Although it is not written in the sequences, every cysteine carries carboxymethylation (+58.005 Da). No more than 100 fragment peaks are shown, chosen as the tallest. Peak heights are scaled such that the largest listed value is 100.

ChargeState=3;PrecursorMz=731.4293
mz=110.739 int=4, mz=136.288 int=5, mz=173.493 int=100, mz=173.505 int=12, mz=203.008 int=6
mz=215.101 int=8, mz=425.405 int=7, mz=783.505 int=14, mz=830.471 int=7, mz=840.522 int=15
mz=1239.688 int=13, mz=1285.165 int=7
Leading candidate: VDCTALRPVLILGPLLDVVK
Confidence: 60%
Fragment ions:
215.101,b2
783.505,y7
840.522,y8
1239.688,b11

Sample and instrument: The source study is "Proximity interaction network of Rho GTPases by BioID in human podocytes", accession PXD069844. The sample under study is from Homo sapiens. The peptides result from digestion with trypsin. The instrument in this experiment was Orbitrap Fusion.